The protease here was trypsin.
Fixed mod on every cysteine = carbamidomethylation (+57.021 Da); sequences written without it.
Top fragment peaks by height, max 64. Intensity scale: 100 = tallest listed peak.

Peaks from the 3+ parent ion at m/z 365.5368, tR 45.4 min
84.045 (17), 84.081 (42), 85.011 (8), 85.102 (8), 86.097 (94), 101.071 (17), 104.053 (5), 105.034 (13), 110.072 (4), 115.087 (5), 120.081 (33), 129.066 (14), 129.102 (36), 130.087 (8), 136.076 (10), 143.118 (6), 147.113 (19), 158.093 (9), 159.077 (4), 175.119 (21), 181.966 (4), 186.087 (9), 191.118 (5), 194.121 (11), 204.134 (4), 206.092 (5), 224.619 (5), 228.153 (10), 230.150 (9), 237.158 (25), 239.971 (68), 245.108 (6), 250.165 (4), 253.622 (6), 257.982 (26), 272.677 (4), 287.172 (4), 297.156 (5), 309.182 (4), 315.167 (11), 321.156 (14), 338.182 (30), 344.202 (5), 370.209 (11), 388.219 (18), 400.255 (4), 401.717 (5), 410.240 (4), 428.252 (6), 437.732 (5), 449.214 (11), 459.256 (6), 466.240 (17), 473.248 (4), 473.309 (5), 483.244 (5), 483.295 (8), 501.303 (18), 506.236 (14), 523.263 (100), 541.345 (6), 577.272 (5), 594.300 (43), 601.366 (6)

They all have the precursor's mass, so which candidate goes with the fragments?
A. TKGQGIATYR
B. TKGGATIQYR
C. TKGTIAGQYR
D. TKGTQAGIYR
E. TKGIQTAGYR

Answer: C
Matched b and y fragment ions: 4 for A, 5 for B, 9 for C, 5 for D and 6 for E.

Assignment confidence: very strong
Identified fragments: 175.119 = y(1) | 338.182 = y(2) | 466.240 = y(3) | 523.263 = y(4) | 594.300 = y(5) | 230.150 = b(2) | 287.172 = b(3) | 388.219 = b(4) | 501.303 = b(5) | 158.093 = y(1)-NH3 | 321.156 = y(2)-NH3 | 449.214 = y(3)-NH3 | 506.236 = y(4)-NH3 | 253.622 = y(4)-NH3++ | 577.272 = y(5)-NH3 | 370.209 = b(4)-H2O | 483.295 = b(5)-H2O | 473.309 = a(5) | 129.066 = int. AG | 159.077 = int. GT | 186.087 = int. GQ | 400.255 = int. KGTI | 84.045 = Imm-Q-NH3 | 84.081 = Imm-K-NH3 | 86.097 = Imm-L/I | 101.071 = Imm-Q | 136.076 = Imm-Y